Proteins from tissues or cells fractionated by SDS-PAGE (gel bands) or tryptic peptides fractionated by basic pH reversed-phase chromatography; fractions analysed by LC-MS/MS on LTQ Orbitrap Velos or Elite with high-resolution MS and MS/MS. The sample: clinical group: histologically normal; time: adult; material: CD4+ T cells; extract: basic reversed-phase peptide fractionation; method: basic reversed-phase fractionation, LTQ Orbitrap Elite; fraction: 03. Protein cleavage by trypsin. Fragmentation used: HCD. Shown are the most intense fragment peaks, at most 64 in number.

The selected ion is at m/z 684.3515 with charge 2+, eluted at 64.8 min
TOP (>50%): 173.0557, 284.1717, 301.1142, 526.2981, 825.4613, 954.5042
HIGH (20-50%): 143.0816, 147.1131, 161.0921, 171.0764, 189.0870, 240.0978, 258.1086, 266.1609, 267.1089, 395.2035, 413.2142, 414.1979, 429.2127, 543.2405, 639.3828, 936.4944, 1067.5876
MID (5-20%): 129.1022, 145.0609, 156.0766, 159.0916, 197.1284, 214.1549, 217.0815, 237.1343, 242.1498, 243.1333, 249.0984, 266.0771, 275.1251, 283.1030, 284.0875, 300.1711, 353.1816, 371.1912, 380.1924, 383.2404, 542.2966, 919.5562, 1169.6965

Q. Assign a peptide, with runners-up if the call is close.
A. {"[+43.0058]-EQIEWLIEHK": "99%"}

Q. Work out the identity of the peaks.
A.
129.1022 → y1-H2O
145.0609 → a1
147.1131 → y1
159.0916 → imm W
173.0557 → b1
214.1549 → internal QI-CO
242.1498 → internal QI
243.1333 → internal IE
249.0984 → internal EH-H2O
266.1609 → y2-H2O
267.1089 → internal EH
283.1030 → b2-H2O
284.0875 → b2-NH3
284.1717 → y2
300.1711 → internal WL
301.1142 → b2
353.1816 → internal QIE-H2O
371.1912 → internal QIE
380.1924 → internal IEH
395.2035 → y3-H2O
413.2142 → y3
414.1979 → b3
429.2127 → internal IEW
526.2981 → y4
542.2966 → internal IEWL
543.2405 → b4
639.3828 → y5
825.4613 → y6
936.4944 → y7-H2O
954.5042 → y7
1067.5876 → y8